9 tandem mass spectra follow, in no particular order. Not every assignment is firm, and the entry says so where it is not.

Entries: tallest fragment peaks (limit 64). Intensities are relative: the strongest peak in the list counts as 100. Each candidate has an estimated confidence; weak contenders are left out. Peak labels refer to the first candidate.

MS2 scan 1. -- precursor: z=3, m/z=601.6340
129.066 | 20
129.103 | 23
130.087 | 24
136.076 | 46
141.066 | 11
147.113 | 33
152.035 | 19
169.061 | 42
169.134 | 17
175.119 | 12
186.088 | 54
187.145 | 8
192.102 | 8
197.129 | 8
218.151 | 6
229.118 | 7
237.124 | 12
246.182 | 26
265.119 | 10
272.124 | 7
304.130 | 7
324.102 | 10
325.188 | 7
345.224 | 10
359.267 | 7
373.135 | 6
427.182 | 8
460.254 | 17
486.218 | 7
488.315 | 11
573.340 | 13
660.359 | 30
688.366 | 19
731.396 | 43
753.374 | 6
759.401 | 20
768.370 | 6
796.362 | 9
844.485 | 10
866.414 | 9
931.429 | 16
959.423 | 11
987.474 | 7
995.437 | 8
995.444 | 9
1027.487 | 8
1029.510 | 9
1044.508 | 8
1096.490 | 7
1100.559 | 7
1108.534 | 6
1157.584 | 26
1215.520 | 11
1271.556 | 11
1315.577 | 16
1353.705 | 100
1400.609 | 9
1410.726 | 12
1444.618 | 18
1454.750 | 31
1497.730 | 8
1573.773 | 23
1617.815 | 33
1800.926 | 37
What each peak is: none made
Rank 1: not identified
Precursor neutral mass: 1801.880 Da

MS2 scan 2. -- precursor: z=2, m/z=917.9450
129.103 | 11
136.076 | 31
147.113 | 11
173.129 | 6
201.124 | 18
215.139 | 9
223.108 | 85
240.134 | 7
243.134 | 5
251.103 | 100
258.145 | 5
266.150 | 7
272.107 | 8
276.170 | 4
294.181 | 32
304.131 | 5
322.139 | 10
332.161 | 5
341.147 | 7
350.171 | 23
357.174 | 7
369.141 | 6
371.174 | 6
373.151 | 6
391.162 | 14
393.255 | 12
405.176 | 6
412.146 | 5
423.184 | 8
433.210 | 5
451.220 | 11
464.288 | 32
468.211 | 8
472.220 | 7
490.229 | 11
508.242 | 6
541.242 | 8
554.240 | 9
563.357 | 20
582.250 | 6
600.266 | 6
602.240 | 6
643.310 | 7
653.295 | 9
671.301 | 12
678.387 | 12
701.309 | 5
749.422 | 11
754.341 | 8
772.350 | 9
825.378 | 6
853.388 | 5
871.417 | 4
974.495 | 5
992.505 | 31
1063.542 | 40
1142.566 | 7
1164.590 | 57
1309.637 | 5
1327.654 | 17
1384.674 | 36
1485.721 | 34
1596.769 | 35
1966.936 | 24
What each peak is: b2 at 251.10, a2 at 223.11, y11 at 1164.59, y10 at 1063.54, y13 at 1384.67, y14 at 1485.72, y2 at 294.18, y4 at 464.29, y9 at 992.51, imm Y at 136.08, b3 at 350.17, y5 at 563.36, int. VT at 201.12, y12 at 1327.65, y6 at 678.39, b6 at 671.30, y1-H2O at 129.10, y1 at 147.11, b4 at 451.22, b5-H2O at 490.23, y7 at 749.42, int. TGY at 322.14, b6-H2O at 653.30, b7 at 772.35, b7-H2O at 754.34, a6 at 643.31, int. VTG-H2O at 240.13, b5 at 508.24, b8-H2O at 825.38, int. VT-CO at 173.13, b4-H2O at 433.21, y9-H2O at 974.50, int. TGY-H2O at 304.13, b3-H2O at 332.16, y12-H2O at 1309.64, int. VTG at 258.15, y2-H2O at 276.17
Rank 1: SYVTGYTAS[+27.9949]QADVAVFK
Confidence: 0.90
Alternative assignments: nothing close
Mods: formylation on S9 | From protein: Elongation factor 1-beta (SMACR_07431, A0A8S8ZQ80) | Precursor neutral mass: 1833.875 Da

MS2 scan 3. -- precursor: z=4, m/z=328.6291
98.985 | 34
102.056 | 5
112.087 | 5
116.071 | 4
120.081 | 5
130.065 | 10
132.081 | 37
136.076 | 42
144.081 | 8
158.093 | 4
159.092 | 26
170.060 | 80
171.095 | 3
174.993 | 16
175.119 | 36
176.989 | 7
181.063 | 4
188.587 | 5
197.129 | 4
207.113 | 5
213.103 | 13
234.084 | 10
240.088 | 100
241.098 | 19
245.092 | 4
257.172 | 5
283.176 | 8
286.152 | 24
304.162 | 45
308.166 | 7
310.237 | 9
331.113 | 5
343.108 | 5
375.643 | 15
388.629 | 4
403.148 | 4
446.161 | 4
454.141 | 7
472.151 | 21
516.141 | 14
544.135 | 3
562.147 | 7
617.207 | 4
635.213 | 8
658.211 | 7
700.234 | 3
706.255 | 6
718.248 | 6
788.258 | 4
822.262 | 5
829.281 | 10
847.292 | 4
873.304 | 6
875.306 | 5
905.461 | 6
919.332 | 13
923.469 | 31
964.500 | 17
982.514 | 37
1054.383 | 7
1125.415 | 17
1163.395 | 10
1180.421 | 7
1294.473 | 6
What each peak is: y2 at 304.16, imm Y at 136.08, y1 at 175.12, imm W at 159.09, y2-H2O at 286.15, y9 at 1125.42, y8 at 1054.38, y7-H2O at 873.30, y5^2 at 331.11, imm R-NH3 at 112.09, imm F at 120.08, imm E at 102.06, y1-NH3 at 158.09, y7^2 at 446.16
Rank 1: WAYETFGDER and a calcium ion in place of two protons (+37.947 Da), position not fixed by the fragments
Confidence: 0.90
Alternative assignments: nothing close
From protein: Biotin carboxylase (SMACR_09567, A0A8S8ZG96) | Precursor neutral mass: 1310.487 Da

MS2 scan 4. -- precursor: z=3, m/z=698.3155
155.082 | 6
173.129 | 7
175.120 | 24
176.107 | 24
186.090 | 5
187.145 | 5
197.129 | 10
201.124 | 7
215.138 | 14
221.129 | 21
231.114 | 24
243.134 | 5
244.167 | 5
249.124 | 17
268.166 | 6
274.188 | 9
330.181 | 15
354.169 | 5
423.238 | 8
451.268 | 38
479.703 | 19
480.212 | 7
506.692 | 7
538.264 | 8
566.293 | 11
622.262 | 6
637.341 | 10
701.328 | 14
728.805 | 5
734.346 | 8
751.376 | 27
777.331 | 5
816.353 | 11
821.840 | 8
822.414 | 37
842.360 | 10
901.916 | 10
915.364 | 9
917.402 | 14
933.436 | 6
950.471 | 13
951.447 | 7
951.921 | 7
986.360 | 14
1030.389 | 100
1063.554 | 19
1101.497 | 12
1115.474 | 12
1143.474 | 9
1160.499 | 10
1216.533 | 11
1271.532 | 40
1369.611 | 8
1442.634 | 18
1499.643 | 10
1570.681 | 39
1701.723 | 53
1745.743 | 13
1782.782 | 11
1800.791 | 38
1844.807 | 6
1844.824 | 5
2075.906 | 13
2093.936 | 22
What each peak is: b9 at 1030.39, b11 at 1271.53, y3 at 451.27, y7 at 822.41, y6 at 751.38, y1 at 175.12, b2-H2O at 231.11, a2 at 221.13, y9 at 1063.55, y12 at 1442.63, b2 at 249.12, b3-H2O at 330.18, y8 at 950.47, y15 at 1745.74, a10 at 1115.47, y10 at 1216.53, y4 at 566.29, b10 at 1143.47, y6-NH3 at 734.35, int. TV-CO at 173.13, int. TV at 201.12, y8-NH3 at 933.44, int. AN at 186.09, y16 at 1844.82
Rank 1: FTVMATPEDLQANADYIR plus a calcium ion in place of two protons (+37.947 Da), site not determined
Confidence: 0.90
Alternative assignments: nothing close
From protein: Biotin carboxylase (SMACR_09567, A0A8S8ZG96) | Precursor neutral mass: 2091.925 Da

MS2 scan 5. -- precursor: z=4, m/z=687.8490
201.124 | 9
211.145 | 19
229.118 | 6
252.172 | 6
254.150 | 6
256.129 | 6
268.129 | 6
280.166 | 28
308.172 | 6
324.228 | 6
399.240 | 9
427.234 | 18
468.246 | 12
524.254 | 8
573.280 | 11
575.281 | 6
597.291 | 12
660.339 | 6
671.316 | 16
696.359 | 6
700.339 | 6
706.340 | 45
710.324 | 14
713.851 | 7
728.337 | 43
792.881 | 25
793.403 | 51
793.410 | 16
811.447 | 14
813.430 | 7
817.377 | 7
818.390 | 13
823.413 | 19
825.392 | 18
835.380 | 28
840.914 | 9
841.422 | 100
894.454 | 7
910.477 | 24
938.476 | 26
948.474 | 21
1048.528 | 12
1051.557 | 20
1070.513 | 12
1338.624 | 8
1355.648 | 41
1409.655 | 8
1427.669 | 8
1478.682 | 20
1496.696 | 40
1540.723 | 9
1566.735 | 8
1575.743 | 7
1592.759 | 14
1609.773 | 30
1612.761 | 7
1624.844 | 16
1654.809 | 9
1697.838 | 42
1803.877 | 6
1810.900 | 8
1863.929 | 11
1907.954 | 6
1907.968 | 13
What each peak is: none made
Rank 1: none found
Precursor neutral mass: 2747.367 Da

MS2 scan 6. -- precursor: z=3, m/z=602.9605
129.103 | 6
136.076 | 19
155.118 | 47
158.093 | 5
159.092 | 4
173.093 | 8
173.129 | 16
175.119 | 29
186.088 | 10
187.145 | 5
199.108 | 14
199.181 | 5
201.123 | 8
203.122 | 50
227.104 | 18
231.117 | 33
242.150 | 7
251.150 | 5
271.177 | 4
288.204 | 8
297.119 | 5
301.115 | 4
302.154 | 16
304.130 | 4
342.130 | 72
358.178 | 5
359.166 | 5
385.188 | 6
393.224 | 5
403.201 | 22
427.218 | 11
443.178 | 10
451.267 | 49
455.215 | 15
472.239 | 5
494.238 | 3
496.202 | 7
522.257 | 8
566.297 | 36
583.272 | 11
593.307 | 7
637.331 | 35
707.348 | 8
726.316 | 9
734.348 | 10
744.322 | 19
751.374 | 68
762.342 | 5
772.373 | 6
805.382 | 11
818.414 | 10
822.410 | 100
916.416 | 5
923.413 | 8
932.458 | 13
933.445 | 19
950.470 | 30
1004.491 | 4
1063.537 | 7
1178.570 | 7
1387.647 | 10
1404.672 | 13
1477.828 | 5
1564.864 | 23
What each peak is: y7 at 822.41, int. PED at 342.13, y6 at 751.37, a2 at 203.12, y3 at 451.27, y4 at 566.30, y5 at 637.33, b2 at 231.12, y8 at 950.47, y1 at 175.12, b4 at 403.20, imm Y at 136.08, y8-NH3 at 933.45, b7 at 744.32, int. PE at 227.10, b3 at 302.15, int. PEDL at 455.22, int. TP at 199.11, y12 at 1404.67, y8-H2O at 932.46, int. PEDLQ at 583.27, y7-NH3 at 805.38, int. TPED at 443.18, y12-NH3 at 1387.65, int. AN at 186.09, y6-NH3 at 734.35, b7-H2O at 726.32, y2 at 288.20, int. AT at 173.09, int. LQ at 242.15, y10 at 1178.57, b4-H2O at 385.19, y1-NH3 at 158.09, y2-NH3 at 271.18, int. NAD at 301.12
Rank 1: VMATPEDLQANADYIR
Confidence: 0.99
Alternative assignments: nothing close
Mods: none | From protein: Biotin carboxylase (SMACR_09567, A0A8S8ZG96) | Precursor neutral mass: 1805.860 Da

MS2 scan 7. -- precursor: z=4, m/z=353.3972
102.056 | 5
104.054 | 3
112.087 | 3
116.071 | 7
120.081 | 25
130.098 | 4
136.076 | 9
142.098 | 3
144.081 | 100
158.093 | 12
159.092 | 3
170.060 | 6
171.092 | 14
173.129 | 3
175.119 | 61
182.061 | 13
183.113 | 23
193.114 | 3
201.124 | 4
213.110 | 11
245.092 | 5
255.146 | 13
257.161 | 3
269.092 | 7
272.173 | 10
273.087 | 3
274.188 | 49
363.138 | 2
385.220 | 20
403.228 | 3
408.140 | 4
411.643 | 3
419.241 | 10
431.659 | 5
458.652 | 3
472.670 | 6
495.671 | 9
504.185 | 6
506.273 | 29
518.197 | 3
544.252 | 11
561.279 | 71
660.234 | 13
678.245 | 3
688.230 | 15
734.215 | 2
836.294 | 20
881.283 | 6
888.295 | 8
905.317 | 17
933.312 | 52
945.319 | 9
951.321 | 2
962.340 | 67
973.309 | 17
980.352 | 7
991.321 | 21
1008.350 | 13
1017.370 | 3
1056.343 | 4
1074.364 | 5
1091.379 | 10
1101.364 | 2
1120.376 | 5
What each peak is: y1 at 175.12, b7-H2O at 933.31, y2 at 274.19, imm F at 120.08, b8-NH3 at 991.32, y3-H2O at 385.22, b5-H2O at 688.23, b8 at 1008.35, y1-NH3 at 158.09, imm Y at 136.08, a8 at 980.35, a1 at 102.06, b9-NH3 at 1120.38, a2 at 201.12, y3-H2O^2 at 193.11, y2-NH3 at 257.16, imm R-NH3 at 112.09, imm M at 104.05, y3 at 403.23, y8-H2O at 1017.37, y8^2 at 518.20, b7 at 951.32
Rank 1: EVFYEMNGEVR with a calcium ion in place of two protons (+37.947 Da); the site is not settled
Confidence: 0.90
Alternative assignments: nothing close
From protein: Pyruvate carboxylase (SMACR_05967, A0A8S8ZUM7) | Precursor neutral mass: 1409.560 Da

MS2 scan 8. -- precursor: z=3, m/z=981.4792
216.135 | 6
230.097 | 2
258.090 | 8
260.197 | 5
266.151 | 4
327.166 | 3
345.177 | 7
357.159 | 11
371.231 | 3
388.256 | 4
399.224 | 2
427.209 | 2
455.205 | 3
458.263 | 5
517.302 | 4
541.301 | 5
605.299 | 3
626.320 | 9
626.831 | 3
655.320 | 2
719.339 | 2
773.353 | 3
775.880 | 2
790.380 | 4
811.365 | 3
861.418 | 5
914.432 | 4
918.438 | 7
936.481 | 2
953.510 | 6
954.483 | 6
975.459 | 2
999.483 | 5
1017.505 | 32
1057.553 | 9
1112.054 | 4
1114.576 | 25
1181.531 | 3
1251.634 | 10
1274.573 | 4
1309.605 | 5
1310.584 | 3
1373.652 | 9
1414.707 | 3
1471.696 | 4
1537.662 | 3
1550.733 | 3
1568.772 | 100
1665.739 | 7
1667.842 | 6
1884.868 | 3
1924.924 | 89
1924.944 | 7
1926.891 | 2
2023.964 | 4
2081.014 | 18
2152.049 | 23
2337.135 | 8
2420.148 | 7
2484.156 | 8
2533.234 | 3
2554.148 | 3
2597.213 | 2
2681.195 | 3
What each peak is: y14 at 1568.77, y17 at 1924.92, b10 at 1017.51, y20 at 2152.05, y19 at 2081.01, int. VPC[+57.0215] at 357.16, y11 at 1251.63, y11^2 at 626.32, b13 at 1373.65, y9 at 1057.55, y23 at 2484.16, y22 at 2337.14, int. PC[+57.0215] at 258.09, b9 at 918.44, b3 at 345.18, b10-CH4SO at 953.51, y15 at 1667.84, b2 at 216.14, b4 at 458.26, b8 at 861.42, b10-H2O at 999.48, b5-CH4SO at 541.30, y2 at 260.20, b17^2 at 914.43, y4 at 517.30, b7 at 790.38, y3 at 388.26, y18 at 2023.96, b12 at 1274.57, y21^2 at 1112.05, b7-NH3 at 773.35, b18 at 1884.87, b3-H2O at 327.17, y3-NH3 at 371.23, b24 at 2554.15, b5 at 605.30, y12 at 1414.71, int. PGYH at 455.21, b6 at 719.34, int. PC[+57.0215]-CO at 230.10, y24 at 2597.21, y14-H2O^2 at 775.88, precursor-NH3^3 at 975.46
Rank 1: SKEIM[+15.9949]NAAGVPC[+57.0215]VPGYHGPEQSVEQLK selected as M+1
Confidence: 0.99
Alternative assignments: nothing close
Mods: oxidation on M5 and carbamidomethylation on C12 | From protein: Uncharacterized protein (SMACR_01282, A0A8S8ZXI4) | Precursor neutral mass: 2941.416 Da (M+1 peak)

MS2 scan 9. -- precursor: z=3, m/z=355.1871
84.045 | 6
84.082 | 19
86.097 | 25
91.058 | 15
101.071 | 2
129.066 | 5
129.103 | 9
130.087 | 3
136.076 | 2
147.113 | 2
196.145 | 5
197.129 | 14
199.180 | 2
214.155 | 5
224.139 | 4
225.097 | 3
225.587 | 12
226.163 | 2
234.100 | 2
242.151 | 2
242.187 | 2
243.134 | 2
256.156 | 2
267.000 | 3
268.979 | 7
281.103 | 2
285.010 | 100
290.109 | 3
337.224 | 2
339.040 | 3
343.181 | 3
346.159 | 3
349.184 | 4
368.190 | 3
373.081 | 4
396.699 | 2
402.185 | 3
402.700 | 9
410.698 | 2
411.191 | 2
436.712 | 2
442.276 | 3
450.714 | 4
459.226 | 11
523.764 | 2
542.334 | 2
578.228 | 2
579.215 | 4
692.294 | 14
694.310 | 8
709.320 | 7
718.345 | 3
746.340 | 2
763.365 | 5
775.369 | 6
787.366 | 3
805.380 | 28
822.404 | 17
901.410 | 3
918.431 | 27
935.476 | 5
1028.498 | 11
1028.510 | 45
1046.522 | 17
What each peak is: y7-NH3 at 805.38, imm L/I at 86.10, imm K-NH3 at 84.08, y7 at 822.40, y6-NH3 at 692.29, y1-H2O at 129.10, y7-H2O^2 at 402.70, y6 at 709.32, imm Q-NH3 at 84.05, a2 at 214.16, b6 at 763.37, precursor-H2O^3 at 349.18, b2-H2O at 224.14, y5-NH3 at 579.22, y5-NH3^2 at 290.11, y6-H2O^2 at 346.16, y1-NH3 at 130.09, b3-H2O at 337.22, a1 at 101.07, y1 at 147.11, b6-NH3 at 746.34, b2 at 242.15, y5-H2O at 578.23
Rank 1: QIILEQGPK + a calcium ion in place of two protons (+37.947 Da) (site open)
Confidence: 0.90
Alternative assignments: nothing close
From protein: Pyruvate carboxylase (SMACR_05967, A0A8S8ZUM7) | Precursor neutral mass: 1062.539 Da

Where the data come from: In terms of species, the sample is from Sordaria macrospora. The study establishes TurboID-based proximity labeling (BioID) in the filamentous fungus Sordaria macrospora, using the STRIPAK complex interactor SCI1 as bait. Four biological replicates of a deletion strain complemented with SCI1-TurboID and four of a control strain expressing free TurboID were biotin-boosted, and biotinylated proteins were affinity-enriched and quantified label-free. The protease here was trypsin. Instrument used: Q Exactive HF. These are deconvoluted peaks, so an ion of higher charge, the precursor included, can appear at its 1+ m/z.